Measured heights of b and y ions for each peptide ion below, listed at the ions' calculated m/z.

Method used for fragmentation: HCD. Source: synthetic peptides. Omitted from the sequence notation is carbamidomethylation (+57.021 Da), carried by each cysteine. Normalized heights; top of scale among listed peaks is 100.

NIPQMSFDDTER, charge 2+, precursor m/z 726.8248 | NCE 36
(175.1190 28.15) "y1"
(228.1343 9.02) "b2"
(304.1616 4.48) "y2"
(405.2092 40.84) "y3"
(520.2361 35.86) "y4"
(613.2614 8.04) "y10^2+"
(635.2631 15.86) "y5"
(782.3315 19.91) "y6"
(869.3635 62.50) "y7"
(1000.4041 100.00) "y8"
(1128.4626 23.45) "y9"
(1225.5154 84.13) "y10"

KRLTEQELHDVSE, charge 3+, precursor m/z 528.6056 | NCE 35
(148.0604 42.97) "y1"
(235.0925 41.28) "y2"
(250.1712 0.51) "b4^2+"
(285.2033 1.88) "b2"
(314.6925 4.01) "b5^2+"
(378.7218 1.78) "b6^2+"
(398.2874 0.61) "b3"
(443.2431 4.73) "b7^2+"
(499.3351 1.81) "b4"
(499.7851 6.19) "b8^2+"
(568.3146 19.68) "b9^2+"
(586.2467 1.84) "y5"
(625.8280 100.00) "b10^2+"
(628.3777 5.96) "b5"
(675.3622 18.33) "b11^2+"
(699.3308 1.23) "y6"
(718.8782 9.34) "b12^2+"
(756.4363 2.59) "b6"
(828.3734 1.33) "y7"
(885.4789 7.43) "b7"
(998.5629 10.35) "b8"

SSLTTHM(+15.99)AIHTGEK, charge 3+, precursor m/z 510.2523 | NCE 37
(147.1128 86.72) "y1"
(175.0713 64.40) "b2"
(286.1454 7.13) "y5^2+"
(333.1768 51.07) "y3"
(434.2245 77.39) "y4"
(520.2531 79.25) "y9^2+"
(570.7770 41.31) "y10^2+"
(571.2834 100.00) "y5"
(621.3008 46.36) "y11^2+"
(627.3008 10.49) "b12^2+"
(627.3097 10.49) "b6"
(684.3675 35.72) "y6"
(755.4046 77.64) "y7"
(845.3822 7.42) "b8"
(902.4400 40.80) "y8"
(1039.4989 8.98) "y9"

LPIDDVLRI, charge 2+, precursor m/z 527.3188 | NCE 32
(132.1019 0.54) "y1"
(211.1441 31.42) "b2"
(288.2030 2.80) "y2"
(324.2282 1.77) "b3"
(401.2871 5.47) "y3"
(422.2504 0.86) "y7^2+"
(439.2551 1.76) "b4"
(461.7715 2.92) "b8^2+"
(470.7767 100.00) "y8^2+"
(500.3555 13.35) "y4"
(554.2820 1.00) "b5"
(615.3824 18.73) "y5"
(653.3505 1.25) "b6"
(730.4094 98.63) "y6"
(843.4935 64.50) "y7"
(922.5356 0.44) "b8"
(940.5462 26.59) "y8"

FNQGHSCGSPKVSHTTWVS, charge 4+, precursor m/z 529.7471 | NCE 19
(106.0499 19.97) "y1"
(205.1183 8.84) "y2"
(262.1186 4.35) "b2"
(462.8788 2.60) "b13^3+"
(542.2477 4.93) "b15^3+"
(575.9302 28.69) "b16^3+"
(576.2704 28.03) "y16^3+"
(618.9565 14.93) "y17^3+"
(637.9567 83.98) "b17^3+"
(650.2986 3.02) "b12^2+"
(656.9709 19.48) "y18^3+"
(670.9795 100.00) "b18^3+"
(693.8146 7.32) "b13^2+"
(766.8618 3.09) "y14^2+"
(863.3917 9.31) "b16^2+"
(863.9019 11.18) "y16^2+"

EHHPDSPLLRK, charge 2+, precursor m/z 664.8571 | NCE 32
(147.1128 20.20) "y1"
(267.1088 27.34) "b2"
(404.1677 50.83) "b3"
(531.8063 20.51) "y9^2+"
(591.8044 9.67) "b10^2+"
(713.4669 33.94) "y6"
(828.4938 8.61) "y7"
(925.5466 100.00) "y8"
(1062.6055 11.95) "y9"

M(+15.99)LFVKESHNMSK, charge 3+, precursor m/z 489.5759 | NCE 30
(147.1128 38.21) "y1"
(234.1448 30.64) "y2"
(261.1267 30.64) "b2"
(308.6472 13.75) "y5^2+"
(352.1632 27.93) "y6^2+"
(365.1853 13.98) "y3"
(408.1952 29.59) "b3"
(416.6845 6.76) "y7^2+"
(479.2282 35.84) "y4"
(480.7320 60.11) "y8^2+"
(530.2662 44.36) "y9^2+"
(551.7711 11.18) "b9^2+"
(603.8004 100.00) "y10^2+"
(660.3425 26.98) "y11^2+"
(703.3192 38.35) "y6"
(832.3618 43.77) "y7"
(851.4332 3.23) "b7"
(960.4567 25.93) "y8"
(1059.5251 3.44) "y9"

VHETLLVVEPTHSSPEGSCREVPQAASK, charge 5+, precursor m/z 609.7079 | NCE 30
(147.1128 6.86) "y1"
(234.1448 10.73) "y2"
(237.1346 9.94) "b2"
(290.6581 1.51) "b5^2+"
(305.1819 3.51) "y3"
(329.1857 40.70) "y9^3+"
(347.2001 2.99) "b6^2+"
(366.1772 7.12) "b3"
(376.2191 3.57) "y4"
(396.7343 4.09) "b7^2+"
(467.2249 10.53) "b4"
(504.2776 1.16) "y5"
(505.9122 4.18) "y14^3+"
(573.2902 1.92) "y10^2+"
(580.3090 49.41) "b5"
(601.3304 12.32) "y6"
(609.6199 39.79) "y17^3+"
(616.8062 1.44) "y11^2+"
(643.3024 9.34) "y18^3+"
(645.3170 11.06) "y12^2+"
(675.6533 96.58) "y19^3+"
(693.3930 59.18) "b6"
(718.6675 18.93) "y20^3+"
(751.6903 42.87) "y21^3+"
(758.3646 13.76) "y14^2+"
(784.7131 23.99) "y22^3+"
(792.4614 24.34) "b7"
(801.8807 10.19) "y15^2+"
(822.4078 4.03) "y23^3+"
(845.3967 18.52) "y16^2+"
(890.4378 100.00) "b24^3+"
(913.9261 6.04) "y17^2+"
(964.4500 3.39) "y18^2+"
(1012.9764 8.92) "y19^2+"